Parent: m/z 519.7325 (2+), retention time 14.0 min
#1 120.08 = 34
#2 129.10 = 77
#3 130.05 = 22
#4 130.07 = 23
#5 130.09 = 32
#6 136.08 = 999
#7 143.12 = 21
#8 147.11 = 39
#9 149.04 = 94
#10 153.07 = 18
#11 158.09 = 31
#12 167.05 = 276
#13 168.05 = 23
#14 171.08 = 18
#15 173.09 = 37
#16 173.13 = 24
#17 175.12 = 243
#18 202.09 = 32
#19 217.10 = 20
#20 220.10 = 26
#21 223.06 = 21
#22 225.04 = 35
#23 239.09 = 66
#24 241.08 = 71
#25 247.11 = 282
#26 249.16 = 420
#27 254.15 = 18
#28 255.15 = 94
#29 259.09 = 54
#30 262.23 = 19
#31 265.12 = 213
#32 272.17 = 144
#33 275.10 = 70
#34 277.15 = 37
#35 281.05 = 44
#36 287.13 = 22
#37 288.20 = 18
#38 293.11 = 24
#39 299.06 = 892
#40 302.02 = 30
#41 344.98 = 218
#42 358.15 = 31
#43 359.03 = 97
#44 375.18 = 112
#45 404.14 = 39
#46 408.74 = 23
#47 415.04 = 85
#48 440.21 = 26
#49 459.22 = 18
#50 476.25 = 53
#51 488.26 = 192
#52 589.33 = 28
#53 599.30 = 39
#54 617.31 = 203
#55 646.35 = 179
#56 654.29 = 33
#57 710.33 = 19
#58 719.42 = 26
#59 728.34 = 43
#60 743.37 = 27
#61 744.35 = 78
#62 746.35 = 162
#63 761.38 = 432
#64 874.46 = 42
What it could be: {"EYEELCPR": "almost certain"}
Calculated mass: 1037.4488 Da; Mass error: +1.6 ppm; Share of listed intensity explained: 38%; Bond coverage: 6 of 7; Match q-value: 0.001; Protein's organism: Mus musculus; Precursor neutral mass: 1037.450 Da; Residues whose order the peaks leave open: E1-Y2
Annotated peaks: 175.12: y1, 272.17: y2, 375.18: y3, 488.26: y4, 617.31: y5, 746.35: y6, 293.11: b2, 158.09: y1-NH3, 255.15: y2-NH3, 358.15: y3-NH3, 599.30: y5-H2O, 728.34: y6-H2O, 275.10: b2-H2O, 404.14: b3-H2O, 265.12: a2, 136.08: imm. Y

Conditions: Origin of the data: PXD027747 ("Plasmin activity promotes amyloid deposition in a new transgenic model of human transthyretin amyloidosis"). Derived from Mus musculus. Proteins were proteolysed with trypsin. How were the spectra acquired? On Q Exactive, using HCD.